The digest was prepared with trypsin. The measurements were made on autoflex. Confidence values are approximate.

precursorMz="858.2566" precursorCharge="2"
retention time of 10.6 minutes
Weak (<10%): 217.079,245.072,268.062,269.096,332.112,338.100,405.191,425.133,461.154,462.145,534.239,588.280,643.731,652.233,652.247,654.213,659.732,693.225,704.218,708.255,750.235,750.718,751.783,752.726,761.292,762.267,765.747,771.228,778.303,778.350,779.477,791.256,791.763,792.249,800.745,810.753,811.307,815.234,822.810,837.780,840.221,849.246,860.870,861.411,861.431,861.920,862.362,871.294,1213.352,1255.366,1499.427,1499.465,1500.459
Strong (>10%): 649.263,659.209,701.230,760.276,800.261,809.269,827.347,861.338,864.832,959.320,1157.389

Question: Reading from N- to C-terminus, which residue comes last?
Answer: Lysine, written K.

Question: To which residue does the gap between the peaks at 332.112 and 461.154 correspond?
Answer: Subtraction gives 129.042, which matches the residue mass of glutamate (E) (129.043).

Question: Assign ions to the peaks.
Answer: 405.191 = y3 +EEK, 534.239 = y4 +E, 649.263 = y5 +D, 778.303 = y6 +E, 959.320 = y7 +T[Phospho], 1255.366 = y9 +S[Phospho]E, 1499.427 = y11 +DE, 750.235 = y11^2+, 217.079 = b2 +SE, 332.112 = b3 +D, 461.154 = b4 +E, 761.292 = y6-NH3, 861.338 = y7-H3PO4, 1157.389 = y9-H3PO4, 643.731 = y10-H3PO4^2+, 701.230 = y11-H3PO4^2+, 765.747 = y12-H3PO4^2+, 659.209 = b6-H3PO4, 840.221 = b7-H3PO4, 1213.352 = b10-H3PO4, 809.269 = prec-H3PO4^2+, 849.246 = prec-H2O^2+

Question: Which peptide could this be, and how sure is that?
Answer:
  SEDES[Phospho]ET[Phospho]EDEEEK, 0.99

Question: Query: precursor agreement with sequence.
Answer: The mass error is -1.9 ppm, as the calculated m/z is 858.2583.

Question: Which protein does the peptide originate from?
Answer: DNA replication licensing factor MCM3 (MCM3, P25205), residues 668 to 680.

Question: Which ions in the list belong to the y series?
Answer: y3, y4, y5, y6, y7, y9 and y11.